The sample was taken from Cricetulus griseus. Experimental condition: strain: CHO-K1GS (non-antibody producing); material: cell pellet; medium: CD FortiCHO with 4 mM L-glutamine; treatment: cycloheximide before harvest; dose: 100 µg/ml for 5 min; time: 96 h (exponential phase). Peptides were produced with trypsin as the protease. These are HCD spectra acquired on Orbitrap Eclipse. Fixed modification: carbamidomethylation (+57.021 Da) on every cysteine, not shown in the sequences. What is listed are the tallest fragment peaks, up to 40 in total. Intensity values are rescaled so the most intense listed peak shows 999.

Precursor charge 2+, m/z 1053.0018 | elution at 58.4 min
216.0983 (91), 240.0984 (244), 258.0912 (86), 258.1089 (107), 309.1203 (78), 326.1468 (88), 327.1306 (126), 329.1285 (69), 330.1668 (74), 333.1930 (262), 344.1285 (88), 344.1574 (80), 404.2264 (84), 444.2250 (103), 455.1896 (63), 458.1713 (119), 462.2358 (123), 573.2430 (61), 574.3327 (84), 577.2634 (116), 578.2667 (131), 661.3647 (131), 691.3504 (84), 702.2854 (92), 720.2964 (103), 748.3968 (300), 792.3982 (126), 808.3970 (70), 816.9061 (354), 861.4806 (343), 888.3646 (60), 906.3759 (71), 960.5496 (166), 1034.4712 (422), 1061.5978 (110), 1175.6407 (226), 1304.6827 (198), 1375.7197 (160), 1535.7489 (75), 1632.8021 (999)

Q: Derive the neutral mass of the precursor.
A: 2103.989 Da; that is (m/z − 1.00728) times 2.

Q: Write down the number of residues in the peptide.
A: The peptide is 20 residues long.

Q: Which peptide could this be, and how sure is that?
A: EQSQPCAENTVLSSGLSAAR
Posterior probability: 99%
Alternatives: none

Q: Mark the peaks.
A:
404.2264 y4
574.3327 y6 +GL
661.3647 y7 +S
748.3968 y8 +S
861.4806 y9 +L
960.5496 y10 +V
1061.5978 y11 +T
1175.6407 y12 +N
1304.6827 y13 +E
1375.7197 y14 +A
1535.7489 y15 +C
1632.8021 y16 +P
816.9061 y16++
258.1089 b2 +EQ
808.3970 y16-NH3++
240.0984 b2-H2O
327.1306 b3-H2O
455.1896 b4-H2O
216.0983 int QS
258.0912 int PC
326.1468 int QSQ-H2O
329.1285 int PCA
344.1574 int QSQ
458.1713 int PCAE

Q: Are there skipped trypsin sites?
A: None present.

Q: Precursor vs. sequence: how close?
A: The calculated value is m/z 1053.0000, and the resulting error is +1.7 ppm.

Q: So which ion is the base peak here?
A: The signal at m/z 1632.8021 is annotated y16: the last 16 residues (PCAENTVLSSGLSAAR), charge 1+.